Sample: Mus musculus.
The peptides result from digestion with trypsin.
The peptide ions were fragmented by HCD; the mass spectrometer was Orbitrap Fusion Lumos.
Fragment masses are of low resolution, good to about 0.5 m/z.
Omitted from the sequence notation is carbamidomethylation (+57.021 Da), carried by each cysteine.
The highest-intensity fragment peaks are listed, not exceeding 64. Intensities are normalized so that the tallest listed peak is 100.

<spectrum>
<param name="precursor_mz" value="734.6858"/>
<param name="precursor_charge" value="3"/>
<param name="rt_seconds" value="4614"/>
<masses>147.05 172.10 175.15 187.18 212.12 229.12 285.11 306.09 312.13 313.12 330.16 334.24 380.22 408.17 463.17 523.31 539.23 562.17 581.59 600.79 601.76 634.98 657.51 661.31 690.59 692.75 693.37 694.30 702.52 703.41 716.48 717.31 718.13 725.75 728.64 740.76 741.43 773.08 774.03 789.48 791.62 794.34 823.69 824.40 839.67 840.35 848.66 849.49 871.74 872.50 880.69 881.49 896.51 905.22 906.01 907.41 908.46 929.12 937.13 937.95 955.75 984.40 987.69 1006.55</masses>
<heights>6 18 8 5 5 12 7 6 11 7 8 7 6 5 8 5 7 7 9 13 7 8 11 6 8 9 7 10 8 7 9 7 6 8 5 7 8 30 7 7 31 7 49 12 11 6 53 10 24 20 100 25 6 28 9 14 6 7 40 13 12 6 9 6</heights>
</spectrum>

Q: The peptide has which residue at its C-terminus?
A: R, that is, arginine.

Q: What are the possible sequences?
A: {"NGGTLNTCALRPM[Oxidation]YIYGER": 0.99}

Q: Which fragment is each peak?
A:
880.69,y_14++
823.69,y_13++
937.13,y_15++
773.08,y_12++
172.10,b_2
600.79,y_9++
229.12,b_3
657.51,y_10++
312.13,b_4-H2O
692.75,y_11++ or b_13-H2O++
987.69,y_16++
330.16,b_4
175.15,y_1
539.23,b_6-H2O
212.12,b_3-NH3

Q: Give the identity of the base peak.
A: m/z 880.69 = y_14++; the last 14 residues (NTCALRPMYIYGER), charge 2+.

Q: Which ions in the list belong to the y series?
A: y1, y9, y10, y12, y13, y14, y15 and y16.

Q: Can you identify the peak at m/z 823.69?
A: The m/z 823.69 peak is y_13++, meaning the last 13 residues (TCALRPMYIYGER), charge 2+.